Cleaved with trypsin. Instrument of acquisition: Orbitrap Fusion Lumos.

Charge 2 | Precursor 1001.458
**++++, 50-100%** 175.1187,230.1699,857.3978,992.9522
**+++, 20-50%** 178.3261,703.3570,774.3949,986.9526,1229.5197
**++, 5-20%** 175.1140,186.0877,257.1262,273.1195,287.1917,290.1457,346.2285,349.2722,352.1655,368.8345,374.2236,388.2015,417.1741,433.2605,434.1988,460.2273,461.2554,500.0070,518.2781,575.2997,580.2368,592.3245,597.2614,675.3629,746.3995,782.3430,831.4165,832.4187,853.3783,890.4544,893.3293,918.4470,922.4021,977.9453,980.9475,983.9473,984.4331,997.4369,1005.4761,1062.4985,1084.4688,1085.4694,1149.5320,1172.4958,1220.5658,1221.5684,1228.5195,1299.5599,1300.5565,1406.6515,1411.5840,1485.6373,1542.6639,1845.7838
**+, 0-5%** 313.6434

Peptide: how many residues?
It contains 20 residues.

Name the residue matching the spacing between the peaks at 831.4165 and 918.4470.
The match is serine (S): gap 87.0305, residue mass 87.0320.

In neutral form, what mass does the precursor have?
The value is 2000.901 Da, the product of (m/z − 1.00728) and 2.

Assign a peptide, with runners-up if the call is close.
1) (+229.16)-GSSGGQAGSSGSAGQYGSDR: 0.99

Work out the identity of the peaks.
y1 (175.12); int. GQ (186.09); cleaved tag (230.17); int. GQA (257.13); y2-NH3 (273.12); b1 (287.19); y2 (290.15); a2 (346.23); b2 (374.22); y4-NH3 (417.17); a3 (433.26); y4 (434.20); b3 (461.26); b4 (518.28); b5 (575.30); y5-NH3 (580.24); y5 (597.26); a6 (675.36); b6 (703.36); a7 (746.40); b7 (774.39); y7 (782.34); b8 (831.42); y8 (853.38); a9 (890.45); b9 (918.45); y9-H2O (922.40); parent-NH3²⁺ (992.95); y10 (997.44); b10 (1005.48); b11 (1062.50); y11 (1084.47); y11 isotope (1085.47); b12 (1149.53); b13 (1220.57); b13 isotope (1221.57); y13 (1228.52); y14 (1299.56)

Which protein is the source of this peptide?
Myozenin-1 (Myoz1, Q9JK37), residues 110 to 129.